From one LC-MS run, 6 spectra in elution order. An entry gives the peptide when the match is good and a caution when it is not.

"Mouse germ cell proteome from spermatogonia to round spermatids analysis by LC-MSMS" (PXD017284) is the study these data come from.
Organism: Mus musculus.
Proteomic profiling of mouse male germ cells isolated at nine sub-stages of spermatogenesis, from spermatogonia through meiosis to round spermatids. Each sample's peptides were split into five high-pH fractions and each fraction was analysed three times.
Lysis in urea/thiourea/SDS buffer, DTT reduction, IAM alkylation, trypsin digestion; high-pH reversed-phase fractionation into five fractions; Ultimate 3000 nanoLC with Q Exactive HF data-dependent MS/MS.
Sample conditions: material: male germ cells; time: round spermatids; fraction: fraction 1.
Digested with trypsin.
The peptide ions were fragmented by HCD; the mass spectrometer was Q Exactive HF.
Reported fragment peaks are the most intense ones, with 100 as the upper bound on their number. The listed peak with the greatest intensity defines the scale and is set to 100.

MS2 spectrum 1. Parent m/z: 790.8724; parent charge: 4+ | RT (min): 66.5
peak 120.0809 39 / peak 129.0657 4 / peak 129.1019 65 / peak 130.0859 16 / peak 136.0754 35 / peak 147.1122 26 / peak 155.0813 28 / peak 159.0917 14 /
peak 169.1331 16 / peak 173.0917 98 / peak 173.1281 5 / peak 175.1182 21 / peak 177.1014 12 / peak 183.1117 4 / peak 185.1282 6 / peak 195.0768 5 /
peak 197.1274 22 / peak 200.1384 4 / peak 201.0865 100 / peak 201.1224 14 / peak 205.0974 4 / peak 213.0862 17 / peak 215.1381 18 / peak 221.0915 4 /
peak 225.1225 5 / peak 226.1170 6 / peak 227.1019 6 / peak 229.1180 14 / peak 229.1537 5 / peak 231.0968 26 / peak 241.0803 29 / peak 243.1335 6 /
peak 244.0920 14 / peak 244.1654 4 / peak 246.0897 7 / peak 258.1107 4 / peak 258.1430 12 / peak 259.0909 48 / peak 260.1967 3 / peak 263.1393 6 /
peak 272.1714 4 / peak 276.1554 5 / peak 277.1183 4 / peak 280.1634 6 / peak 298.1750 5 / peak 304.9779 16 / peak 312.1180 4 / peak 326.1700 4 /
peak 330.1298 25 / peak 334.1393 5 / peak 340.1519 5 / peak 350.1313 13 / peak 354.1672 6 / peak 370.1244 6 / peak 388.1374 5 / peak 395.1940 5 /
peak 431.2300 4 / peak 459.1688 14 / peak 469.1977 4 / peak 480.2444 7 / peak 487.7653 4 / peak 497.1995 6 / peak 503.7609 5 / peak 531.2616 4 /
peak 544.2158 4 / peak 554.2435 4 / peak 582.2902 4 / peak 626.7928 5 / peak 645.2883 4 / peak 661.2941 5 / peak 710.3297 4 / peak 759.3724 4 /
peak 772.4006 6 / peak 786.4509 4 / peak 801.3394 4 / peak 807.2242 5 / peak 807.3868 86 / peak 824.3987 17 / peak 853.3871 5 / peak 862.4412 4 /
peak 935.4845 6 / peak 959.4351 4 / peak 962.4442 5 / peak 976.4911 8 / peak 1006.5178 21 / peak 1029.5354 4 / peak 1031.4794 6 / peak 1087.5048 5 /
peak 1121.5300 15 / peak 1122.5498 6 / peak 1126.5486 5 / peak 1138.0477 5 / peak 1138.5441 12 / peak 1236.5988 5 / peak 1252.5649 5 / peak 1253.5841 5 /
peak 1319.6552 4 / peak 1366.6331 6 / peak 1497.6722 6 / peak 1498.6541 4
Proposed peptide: AEEELDPVTLHNQALMNMDAKPTEGFEK picked at isotope +3 (low) / AEEELDPVTLHN[Deamidated]QALMNMDAKPTEGFEK picked at isotope +2 (very low) / AEEELDPVTLHNQ[Deamidated]ALMNMDAKPTEGFEK picked at isotope +2 (very low)
The 1 Da shift has two readings: isotope or deamidation.
Precursor neutral mass: 3159.460 Da (M+3 peak)
What each peak is for the leading candidate: immonium F at 120.08, y1-H2O+ at 129.10, y1-NH3+ at 130.09, y1+ at 147.11, PV-CO internal at 169.13, a2+ at 173.09, VT-CO internal at 173.13, GF-CO internal at 177.10, VT-H2O internal at 183.11, AL internal at 185.13, PV internal at 197.13, AK internal at 200.14, b2+ at 201.09, VT internal at 201.12, GF internal at 205.10, DP internal at 213.09, TL internal at 215.14, EL-H2O internal at 225.12, LD internal at 229.12, TE internal at 231.10, EE-H2O internal at 241.08, EL internal at 243.13, MN internal at 246.09, y2-H2O+ at 258.14, EE internal at 259.09, y2+ at 276.16, FE internal at 277.12, PVT-H2O internal at 280.16, PVT internal at 298.18, b3-H2O+ at 312.12, LDP internal at 326.17, b3+ at 330.13, EGF internal at 334.14, y7-H2O++ at 395.19, b4+ at 459.17, y4+ at 480.24, y9++ at 503.76, b5-H2O+ at 554.24, y11++ at 626.79, y6+ at 710.33, y7+ at 807.39, y22+++ at 824.40, y8+ at 935.48, y17++ at 962.44, y9+ at 1006.52, y19++ at 1087.50, y10+ at 1121.53, y20++ at 1138.05, y20++ iso1 at 1138.54, y11+ at 1252.56, y12+ at 1366.63, y13+ at 1497.67

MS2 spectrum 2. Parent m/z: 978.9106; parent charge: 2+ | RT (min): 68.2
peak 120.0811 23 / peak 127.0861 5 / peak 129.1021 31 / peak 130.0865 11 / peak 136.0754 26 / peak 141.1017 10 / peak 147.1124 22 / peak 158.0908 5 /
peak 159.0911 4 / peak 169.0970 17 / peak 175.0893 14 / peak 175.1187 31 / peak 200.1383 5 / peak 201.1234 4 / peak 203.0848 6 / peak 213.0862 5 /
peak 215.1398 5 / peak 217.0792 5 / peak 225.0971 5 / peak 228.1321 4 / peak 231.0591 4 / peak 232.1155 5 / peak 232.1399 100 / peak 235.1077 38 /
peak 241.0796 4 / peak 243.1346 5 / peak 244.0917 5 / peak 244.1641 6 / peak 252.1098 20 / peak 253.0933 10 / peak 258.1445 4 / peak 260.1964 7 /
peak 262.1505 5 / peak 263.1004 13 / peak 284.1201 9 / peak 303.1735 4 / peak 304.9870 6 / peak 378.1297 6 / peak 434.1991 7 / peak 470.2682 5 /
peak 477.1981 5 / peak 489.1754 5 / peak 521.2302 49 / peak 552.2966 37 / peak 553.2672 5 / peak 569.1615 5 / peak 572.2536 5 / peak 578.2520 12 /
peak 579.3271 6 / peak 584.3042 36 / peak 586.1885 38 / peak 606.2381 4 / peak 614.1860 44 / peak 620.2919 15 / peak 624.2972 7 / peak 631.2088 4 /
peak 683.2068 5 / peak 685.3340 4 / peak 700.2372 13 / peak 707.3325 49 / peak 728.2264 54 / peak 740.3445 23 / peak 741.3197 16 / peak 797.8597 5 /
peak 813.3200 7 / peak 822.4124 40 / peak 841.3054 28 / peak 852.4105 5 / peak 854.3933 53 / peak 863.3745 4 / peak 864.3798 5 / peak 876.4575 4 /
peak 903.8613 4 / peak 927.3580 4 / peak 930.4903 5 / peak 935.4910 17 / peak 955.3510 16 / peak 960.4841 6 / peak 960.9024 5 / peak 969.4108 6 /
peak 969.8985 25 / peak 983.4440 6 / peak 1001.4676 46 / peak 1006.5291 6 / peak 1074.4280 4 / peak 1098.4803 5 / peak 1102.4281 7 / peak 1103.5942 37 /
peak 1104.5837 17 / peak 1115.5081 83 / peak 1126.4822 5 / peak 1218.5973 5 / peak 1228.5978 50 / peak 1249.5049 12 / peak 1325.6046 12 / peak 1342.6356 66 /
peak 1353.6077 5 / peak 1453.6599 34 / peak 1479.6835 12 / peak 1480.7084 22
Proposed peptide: DDMDHNLNFFSVSSDGR picked at isotope +1 (high)
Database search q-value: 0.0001
From protein: Dynein axonemal intermediate chain 1 (Dnai1, Q8C0M8)
Protein's organism: Mus musculus
Precursor neutral mass: 1955.807 Da (M+1 peak)
What each peak is: immonium F at 120.08, y1-NH3+ at 158.09, y1+ at 175.12, NL-CO internal at 200.14, DH-CO internal at 225.10, NL internal at 228.13, b2+ at 231.06, y2+ at 232.14, FS internal at 235.11, HN internal at 252.11, DH internal at 253.09, y4+ at 434.20, y5+ at 521.23, a5+ at 586.19, b5+ at 614.19, y6+ at 620.29, a6+ at 700.24, y7+ at 707.33, b6+ at 728.23, y13++ at 740.34, y14++ at 797.86, a7+ at 813.32, b7+ at 841.31, y8+ at 854.39, y15++ at 863.37, a8+ at 927.36, b8+ at 955.35, precursor-H2O++ at 969.41, precursor-NH3++ at 969.90, y9-H2O+ at 983.44, y9+ at 1001.47, a9+ at 1074.43, y10-NH3+ at 1098.48, b9+ at 1102.43, y10+ at 1115.51, y11+ at 1228.60, b10+ at 1249.50, y12-NH3+ at 1325.60, y12+ at 1342.64, y13+ at 1479.68

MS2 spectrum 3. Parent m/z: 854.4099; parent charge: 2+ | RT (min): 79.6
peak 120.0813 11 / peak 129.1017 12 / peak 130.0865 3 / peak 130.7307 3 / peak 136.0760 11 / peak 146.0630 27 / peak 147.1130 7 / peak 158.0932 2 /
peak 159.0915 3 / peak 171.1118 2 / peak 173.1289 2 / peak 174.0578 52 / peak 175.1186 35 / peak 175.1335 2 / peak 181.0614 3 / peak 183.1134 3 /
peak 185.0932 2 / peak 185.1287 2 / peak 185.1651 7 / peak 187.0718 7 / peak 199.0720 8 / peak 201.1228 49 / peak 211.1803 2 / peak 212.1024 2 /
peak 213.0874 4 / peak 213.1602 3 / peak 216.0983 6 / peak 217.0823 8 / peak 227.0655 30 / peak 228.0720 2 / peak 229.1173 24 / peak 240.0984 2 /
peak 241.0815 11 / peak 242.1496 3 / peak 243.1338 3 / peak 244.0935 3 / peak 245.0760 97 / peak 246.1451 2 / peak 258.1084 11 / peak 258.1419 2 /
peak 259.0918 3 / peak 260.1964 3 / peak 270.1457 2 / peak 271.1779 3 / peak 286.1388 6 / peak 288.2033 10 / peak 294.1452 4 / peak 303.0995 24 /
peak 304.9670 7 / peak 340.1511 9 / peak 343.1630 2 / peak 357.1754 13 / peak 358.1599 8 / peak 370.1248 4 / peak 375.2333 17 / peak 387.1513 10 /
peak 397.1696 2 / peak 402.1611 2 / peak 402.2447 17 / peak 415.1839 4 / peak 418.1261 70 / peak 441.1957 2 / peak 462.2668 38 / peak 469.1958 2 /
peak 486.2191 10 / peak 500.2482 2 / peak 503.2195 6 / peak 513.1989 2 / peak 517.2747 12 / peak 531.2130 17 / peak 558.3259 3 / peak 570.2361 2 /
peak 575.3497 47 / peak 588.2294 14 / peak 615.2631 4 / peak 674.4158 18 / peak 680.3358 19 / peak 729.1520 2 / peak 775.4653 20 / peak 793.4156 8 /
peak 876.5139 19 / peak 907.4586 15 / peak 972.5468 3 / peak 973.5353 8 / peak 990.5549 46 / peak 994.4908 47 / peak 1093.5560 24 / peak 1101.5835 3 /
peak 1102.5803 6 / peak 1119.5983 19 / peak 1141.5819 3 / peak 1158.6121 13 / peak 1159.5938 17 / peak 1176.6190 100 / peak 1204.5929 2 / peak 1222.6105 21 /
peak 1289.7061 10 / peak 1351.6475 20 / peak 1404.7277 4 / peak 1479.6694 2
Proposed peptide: DLQEEVSNLYN[Deamidated]NIR (high)
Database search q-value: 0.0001
From protein: E3 UFM1-protein ligase 1 (Ufl1, Q8CCJ3)
Protein's organism: Mus musculus
Precursor neutral mass: 1706.805 Da
What each peak is: immonium Y at 136.08, y1-NH3+ at 158.09, y1+ at 175.12, a2+ at 201.12, b2+ at 229.12, y2-NH3+ at 271.18, y2+ at 288.20, b3-NH3+ at 340.15, N[Deamidated]NI internal at 343.16, b3+ at 357.18, EEV internal at 358.16, QEE internal at 387.15, y3+ at 402.24, b4-NH3+ at 469.20, b4+ at 486.22, y4-NH3+ at 500.25, y4+ at 517.27, b5+ at 615.26, y5+ at 680.34, y6+ at 793.42, y7+ at 907.46, y8+ at 994.49, y9+ at 1093.56, y10-H2O+ at 1204.59, y10+ at 1222.61, y11+ at 1351.65

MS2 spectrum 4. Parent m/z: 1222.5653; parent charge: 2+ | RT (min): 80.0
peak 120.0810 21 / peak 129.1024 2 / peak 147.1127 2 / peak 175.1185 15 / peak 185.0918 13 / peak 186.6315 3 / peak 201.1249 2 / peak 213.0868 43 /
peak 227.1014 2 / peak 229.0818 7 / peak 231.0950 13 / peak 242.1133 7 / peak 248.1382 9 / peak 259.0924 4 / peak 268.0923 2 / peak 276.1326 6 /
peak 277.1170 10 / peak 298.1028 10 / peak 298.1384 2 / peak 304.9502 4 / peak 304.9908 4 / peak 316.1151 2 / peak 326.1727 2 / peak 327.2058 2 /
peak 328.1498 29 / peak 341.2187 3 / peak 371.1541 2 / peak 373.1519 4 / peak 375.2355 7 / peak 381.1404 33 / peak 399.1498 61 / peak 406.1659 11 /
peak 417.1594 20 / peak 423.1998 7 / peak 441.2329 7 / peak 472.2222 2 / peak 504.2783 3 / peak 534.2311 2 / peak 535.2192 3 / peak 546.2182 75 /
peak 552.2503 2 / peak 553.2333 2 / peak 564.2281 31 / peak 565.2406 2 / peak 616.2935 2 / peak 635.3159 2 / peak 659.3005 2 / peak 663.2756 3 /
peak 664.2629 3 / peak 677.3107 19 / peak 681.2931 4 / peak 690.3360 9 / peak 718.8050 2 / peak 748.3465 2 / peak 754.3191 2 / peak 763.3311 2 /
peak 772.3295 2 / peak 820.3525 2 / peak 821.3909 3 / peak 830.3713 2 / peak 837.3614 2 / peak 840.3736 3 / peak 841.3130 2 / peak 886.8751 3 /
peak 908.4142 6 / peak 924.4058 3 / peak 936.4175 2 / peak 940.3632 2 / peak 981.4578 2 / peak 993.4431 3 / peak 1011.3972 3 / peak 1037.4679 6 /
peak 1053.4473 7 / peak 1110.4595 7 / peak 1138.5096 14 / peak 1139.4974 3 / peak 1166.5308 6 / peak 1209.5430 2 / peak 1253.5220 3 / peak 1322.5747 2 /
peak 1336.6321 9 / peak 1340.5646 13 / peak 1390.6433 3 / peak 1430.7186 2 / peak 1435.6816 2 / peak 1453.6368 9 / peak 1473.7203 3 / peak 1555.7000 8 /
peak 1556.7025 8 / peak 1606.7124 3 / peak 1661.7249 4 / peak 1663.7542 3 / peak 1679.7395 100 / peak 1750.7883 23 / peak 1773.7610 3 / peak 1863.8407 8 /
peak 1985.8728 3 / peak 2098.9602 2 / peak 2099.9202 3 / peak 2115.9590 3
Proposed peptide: QFFEEVGIETDEDHNVLLPDP picked at isotope +1 (fairly high)
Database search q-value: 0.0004
From protein: Homologous-pairing protein 2 homolog (Psmc3ip, O35047)
Protein's organism: Mus musculus
Precursor neutral mass: 2443.116 Da (M+1 peak)
What each peak is: immonium F at 120.08, y2-H2O+ at 213.09, y2+ at 231.10, a2+ at 248.14, b2+ at 276.13, y3+ at 328.15, b3-NH3+ at 406.17, b3+ at 423.20, y4+ at 441.23, b4-H2O+ at 534.23, b4-NH3+ at 535.22, b4+ at 552.25, b5-H2O+ at 663.28, b5-NH3+ at 664.26, b5+ at 681.29, b6-NH3+ at 763.33, b7-NH3+ at 820.35, b7+ at 837.36, b15-H2O++ at 886.88, b16-H2O++ at 936.42, b17-NH3++ at 993.44, y15+ at 1663.75, b17-NH3+ at 1985.87, b18-NH3+ at 2098.96, b18+ at 2115.96

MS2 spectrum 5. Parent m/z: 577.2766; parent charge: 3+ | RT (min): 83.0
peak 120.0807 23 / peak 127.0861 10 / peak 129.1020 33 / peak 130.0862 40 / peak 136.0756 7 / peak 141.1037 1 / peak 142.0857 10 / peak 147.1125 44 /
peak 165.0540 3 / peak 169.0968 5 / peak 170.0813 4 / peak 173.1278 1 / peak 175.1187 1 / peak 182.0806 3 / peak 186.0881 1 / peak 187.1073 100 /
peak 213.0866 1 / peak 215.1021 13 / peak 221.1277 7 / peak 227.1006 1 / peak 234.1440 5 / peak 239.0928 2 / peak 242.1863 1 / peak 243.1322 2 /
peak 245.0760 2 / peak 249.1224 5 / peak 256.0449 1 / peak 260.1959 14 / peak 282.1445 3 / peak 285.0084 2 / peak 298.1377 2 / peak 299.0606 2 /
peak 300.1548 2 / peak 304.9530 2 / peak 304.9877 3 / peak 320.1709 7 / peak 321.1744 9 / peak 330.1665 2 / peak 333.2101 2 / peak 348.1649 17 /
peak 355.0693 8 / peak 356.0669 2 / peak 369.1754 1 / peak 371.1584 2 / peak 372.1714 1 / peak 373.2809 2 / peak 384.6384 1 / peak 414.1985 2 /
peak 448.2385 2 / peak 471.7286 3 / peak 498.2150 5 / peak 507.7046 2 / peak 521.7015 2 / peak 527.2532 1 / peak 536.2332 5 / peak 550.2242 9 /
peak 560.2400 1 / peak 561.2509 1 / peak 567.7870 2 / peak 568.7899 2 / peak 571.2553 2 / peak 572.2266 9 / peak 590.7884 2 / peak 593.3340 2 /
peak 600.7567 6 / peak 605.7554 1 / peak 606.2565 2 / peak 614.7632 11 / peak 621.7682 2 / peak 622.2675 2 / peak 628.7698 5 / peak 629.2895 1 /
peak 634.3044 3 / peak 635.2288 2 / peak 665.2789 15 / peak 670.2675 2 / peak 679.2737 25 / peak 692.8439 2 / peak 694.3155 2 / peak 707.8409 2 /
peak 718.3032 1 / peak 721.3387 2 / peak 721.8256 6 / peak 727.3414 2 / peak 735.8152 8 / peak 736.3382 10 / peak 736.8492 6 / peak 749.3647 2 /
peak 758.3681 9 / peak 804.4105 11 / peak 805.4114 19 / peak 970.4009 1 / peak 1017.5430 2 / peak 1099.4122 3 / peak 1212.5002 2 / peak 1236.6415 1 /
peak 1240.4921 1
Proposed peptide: DVTFSPATIEEELIK with a calcium ion in place of two protons (+37.947 Da) (unlocalised) (fairly high)
From protein: Mesencephalic astrocyte-derived neurotrophic factor (Manf, Q9CXI5)
Protein's organism: Mus musculus
Precursor neutral mass: 1728.808 Da
What each peak is: immonium F at 120.08, y1-H2O+ at 129.10, y1-NH3+ at 130.09, PA-CO internal at 141.10, y1+ at 147.11, PA internal at 169.10, a2+ at 187.11, b2+ at 215.10, TF-CO internal at 221.13, y2-H2O+ at 242.19, EL internal at 243.13, TF internal at 249.12, y2+ at 260.20, b3-H2O+ at 298.14, y3+ at 373.28, y10++ at 590.79, b6-H2O+ at 629.29, y11++ at 634.30, y12++ at 707.84, y13-H2O++ at 749.36, y13++ at 758.37

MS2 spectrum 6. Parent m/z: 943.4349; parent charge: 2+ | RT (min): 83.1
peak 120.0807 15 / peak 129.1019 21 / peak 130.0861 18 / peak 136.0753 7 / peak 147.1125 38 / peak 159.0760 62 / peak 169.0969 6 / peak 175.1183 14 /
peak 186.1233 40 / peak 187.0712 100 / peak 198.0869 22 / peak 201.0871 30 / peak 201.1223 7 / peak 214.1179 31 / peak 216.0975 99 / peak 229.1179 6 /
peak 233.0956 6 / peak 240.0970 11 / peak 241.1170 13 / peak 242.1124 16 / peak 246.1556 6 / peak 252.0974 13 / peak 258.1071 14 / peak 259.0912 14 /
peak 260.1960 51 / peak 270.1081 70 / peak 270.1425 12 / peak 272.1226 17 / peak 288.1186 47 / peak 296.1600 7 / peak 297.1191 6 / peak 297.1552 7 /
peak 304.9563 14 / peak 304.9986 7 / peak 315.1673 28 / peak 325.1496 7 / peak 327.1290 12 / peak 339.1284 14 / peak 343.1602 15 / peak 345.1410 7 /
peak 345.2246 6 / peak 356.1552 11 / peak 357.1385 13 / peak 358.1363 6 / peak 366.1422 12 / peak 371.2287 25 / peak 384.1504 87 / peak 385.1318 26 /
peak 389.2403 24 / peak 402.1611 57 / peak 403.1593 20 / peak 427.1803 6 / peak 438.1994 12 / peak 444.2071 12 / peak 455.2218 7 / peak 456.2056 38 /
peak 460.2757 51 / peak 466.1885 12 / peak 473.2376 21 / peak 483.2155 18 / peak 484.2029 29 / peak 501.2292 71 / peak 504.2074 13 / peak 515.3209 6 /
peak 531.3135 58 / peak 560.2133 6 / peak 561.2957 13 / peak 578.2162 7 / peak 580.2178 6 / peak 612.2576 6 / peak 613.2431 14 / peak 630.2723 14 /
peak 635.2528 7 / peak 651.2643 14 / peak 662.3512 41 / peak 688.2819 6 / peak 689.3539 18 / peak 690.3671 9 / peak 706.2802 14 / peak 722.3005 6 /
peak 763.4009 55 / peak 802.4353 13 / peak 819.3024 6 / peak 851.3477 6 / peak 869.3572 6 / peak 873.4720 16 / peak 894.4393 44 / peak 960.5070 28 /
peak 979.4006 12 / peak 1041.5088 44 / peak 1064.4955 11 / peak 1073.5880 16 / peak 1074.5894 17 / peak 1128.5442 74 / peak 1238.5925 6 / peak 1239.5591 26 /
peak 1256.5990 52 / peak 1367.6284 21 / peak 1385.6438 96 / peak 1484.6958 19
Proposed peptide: N[Deamidated]ATNVEQSFMTMAAEIK (high)
From protein: Ras-related protein Rab-1A (Rab1a, P62821)
Protein's organism: Mus musculus
Precursor neutral mass: 1884.855 Da
What each peak is: immonium F at 120.08, y1-H2O+ at 129.10, y1-NH3+ at 130.09, y1+ at 147.11, a2+ at 159.08, NV-CO internal at 186.12, b2+ at 187.07, TN-H2O internal at 198.09, AE internal at 201.09, VE-CO internal at 201.12, NV internal at 214.12, TN internal at 216.10, VE internal at 229.12, MT internal at 233.10, EQ-H2O internal at 240.10, EQ internal at 258.11, y2+ at 260.20, b3-H2O+ at 270.11, AAE internal at 272.12, b3+ at 288.12, TNV-H2O internal at 297.16, TNV internal at 315.17, NVE-H2O internal at 325.15, EQS-H2O internal at 327.13, NVE internal at 343.16, EQS internal at 345.14, y3-H2O+ at 371.23, b4-H2O+ at 384.15, b4-NH3+ at 385.13, y3+ at 389.24, b4+ at 402.16, TNVE internal at 444.21, y4+ at 460.28, a5+ at 473.24, b5-H2O+ at 483.22, b5-NH3+ at 484.20, b5+ at 501.23, y5+ at 531.31, b6-H2O+ at 612.26, b6-NH3+ at 613.24, b6+ at 630.27, y6+ at 662.35, y7+ at 763.40, y8+ at 894.44, y9+ at 1041.51, y10+ at 1128.54, y11-H2O+ at 1238.59, y11+ at 1256.60, y12-H2O+ at 1367.63, y12+ at 1385.64